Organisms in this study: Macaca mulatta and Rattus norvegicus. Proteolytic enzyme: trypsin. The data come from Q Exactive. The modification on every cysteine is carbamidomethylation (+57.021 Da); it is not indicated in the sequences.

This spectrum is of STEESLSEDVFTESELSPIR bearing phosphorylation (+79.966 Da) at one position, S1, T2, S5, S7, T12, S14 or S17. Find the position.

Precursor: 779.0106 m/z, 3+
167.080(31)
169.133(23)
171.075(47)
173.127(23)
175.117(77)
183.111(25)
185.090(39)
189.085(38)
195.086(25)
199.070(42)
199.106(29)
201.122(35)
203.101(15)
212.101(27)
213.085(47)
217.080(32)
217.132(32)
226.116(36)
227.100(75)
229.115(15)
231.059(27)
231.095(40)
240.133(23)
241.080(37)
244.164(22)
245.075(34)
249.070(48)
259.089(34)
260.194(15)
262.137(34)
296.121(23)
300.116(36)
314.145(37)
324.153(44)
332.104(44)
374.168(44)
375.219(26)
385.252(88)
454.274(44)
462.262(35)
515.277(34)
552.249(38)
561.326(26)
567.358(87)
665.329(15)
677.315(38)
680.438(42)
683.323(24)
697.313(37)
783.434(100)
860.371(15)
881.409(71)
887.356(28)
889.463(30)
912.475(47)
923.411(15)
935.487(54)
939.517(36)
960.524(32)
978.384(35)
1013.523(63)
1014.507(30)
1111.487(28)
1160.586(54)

Agreement with y4 at 552.249 and y5 at 665.329 is found for S17 but not for S14. S17 fits y4 at 552.249, y5 at 665.329 and y7 at 881.409; the alternative, T12, fails to. y4 at 552.249, y7 at 881.409 and b9 at 978.384: consistent with S17, not with S7. S17 bears the modification, and the peptide is STEESLSEDVFTESELS[+79.9663]PIR.

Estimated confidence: very high
Annotation:
y1	175.117
y3	385.252
y4	552.249
y5	665.329
y7	881.409
y9	1111.487
b2	189.085
b9	978.384
y4-H3PO4	454.274
y5-H3PO4	567.358
y7-H3PO4	783.434
y8-H3PO4	912.475
y9-H3PO4	1013.523
y10-H3PO4	1160.586
b2-H2O	171.075
b3-H2O	300.116
int SED	332.104